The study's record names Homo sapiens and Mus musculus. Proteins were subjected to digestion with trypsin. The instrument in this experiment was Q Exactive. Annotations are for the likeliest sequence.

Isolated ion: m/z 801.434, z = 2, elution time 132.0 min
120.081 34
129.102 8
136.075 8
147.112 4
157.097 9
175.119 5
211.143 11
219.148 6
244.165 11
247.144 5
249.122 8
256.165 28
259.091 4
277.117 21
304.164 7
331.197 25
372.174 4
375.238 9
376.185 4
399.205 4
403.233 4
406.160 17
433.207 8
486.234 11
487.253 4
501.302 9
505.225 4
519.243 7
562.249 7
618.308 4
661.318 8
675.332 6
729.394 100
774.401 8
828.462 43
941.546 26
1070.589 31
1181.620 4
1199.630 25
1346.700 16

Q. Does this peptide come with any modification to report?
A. No, none to report.

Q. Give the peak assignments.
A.
ion	m/z
y1 +K	147.112
y2 +P	244.165
y3 +S	331.197
y5 +GI	501.302
y7 +PM	729.394
y8 +V	828.462
y9 +I	941.546
y10 +E	1070.589
y11 +E	1199.630
y12 +F	1346.700
b2 +VG	157.097
b3 +V	256.165
b4 +F	403.233
b6 +EE	661.318
b7 +I	774.401
y11-18	1181.620
a2	129.102
a4	375.238
internal VF-28	219.148
internal VF	247.144
internal FE-28	249.122
internal EE	259.091
internal FE	277.117
internal GVF	304.164
internal EEI	372.174
internal VFE	376.185
internal PMGI	399.205
internal FEE	406.160
internal GVFE	433.207
internal PMGIS	486.234
internal VFEE	505.225
internal FEEI	519.243
imm. F	120.081

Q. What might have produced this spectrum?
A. VGVFEEIVPMGISPK
How sure: secure

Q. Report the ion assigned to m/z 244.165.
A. m/z 244.165 = y2; the last 2 residues (PK), charge 1+.

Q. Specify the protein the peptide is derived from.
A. Thiosulfate sulfurtransferase/rhodanese-like domain-containing protein 2 (TSTD2, Q5T7W7, Homo sapiens), residues 257 to 271.

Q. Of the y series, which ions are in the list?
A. y1, y2, y3, y5, y7, y8, y9, y10, y11 and y12.

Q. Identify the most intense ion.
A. m/z: 729.394 | Ion: y7 | Description: the last 7 residues (PMGISPK), charge 1+